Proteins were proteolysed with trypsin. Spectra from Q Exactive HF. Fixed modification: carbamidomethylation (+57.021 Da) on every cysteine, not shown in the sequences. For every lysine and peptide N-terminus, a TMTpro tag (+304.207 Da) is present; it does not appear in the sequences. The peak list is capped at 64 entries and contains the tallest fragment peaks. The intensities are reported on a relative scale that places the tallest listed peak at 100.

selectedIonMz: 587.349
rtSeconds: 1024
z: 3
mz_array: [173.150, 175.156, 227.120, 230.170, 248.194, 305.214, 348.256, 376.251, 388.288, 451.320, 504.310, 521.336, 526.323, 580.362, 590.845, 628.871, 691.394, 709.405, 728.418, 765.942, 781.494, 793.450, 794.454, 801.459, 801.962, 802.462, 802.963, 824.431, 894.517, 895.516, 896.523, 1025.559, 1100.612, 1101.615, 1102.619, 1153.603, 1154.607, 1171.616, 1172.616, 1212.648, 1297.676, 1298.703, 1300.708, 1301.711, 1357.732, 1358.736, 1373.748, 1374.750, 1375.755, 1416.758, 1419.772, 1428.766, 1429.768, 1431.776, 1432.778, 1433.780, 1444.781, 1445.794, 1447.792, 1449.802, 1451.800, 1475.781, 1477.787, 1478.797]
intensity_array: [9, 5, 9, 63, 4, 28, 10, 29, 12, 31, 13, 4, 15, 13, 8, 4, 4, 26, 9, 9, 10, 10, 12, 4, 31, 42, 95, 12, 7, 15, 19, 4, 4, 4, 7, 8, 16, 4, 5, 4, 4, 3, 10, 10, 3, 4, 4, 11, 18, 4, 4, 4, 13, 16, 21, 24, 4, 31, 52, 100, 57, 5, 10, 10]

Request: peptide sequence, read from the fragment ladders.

For the precursor at m/z 587.349 in charge state 3+, the neutral mass is 1759.025 Da.

Stepping through the y ions from the C-terminus, beginning from water plus a proton (19.018):
y1 451.320: +432.302 = K(+304.21)
y2 580.362: +129.042 = E
y3 709.405: +129.043 = E
y4 824.431: +115.026 = D
Step from the final y ion to the whole peptide (MH+): 935.60 = a gap that this step does not resolve

Series: b; read from: N-terminus; start: a proton (1.007):
b1 376.251: +375.244 = A with the terminal +304.21
b2 504.310: +128.059 = Q

From b 504.310, y 824.431 and the neutral mass: 432.30 = K(+304.21)

Answer: the peptide is AQKDEEK, with calculated mass 1759.030 Da.

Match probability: 99%
Explained peaks: y1 at 451.320 | y2 at 580.362 | y3 at 709.405 | y4 at 824.431 | y5++ at 628.871 | b1 at 376.251 | b2 at 504.310 | b4++ at 526.323 | b5++ at 590.845 | y3-H2O at 691.394 | a1 at 348.256 | intact tag at 305.214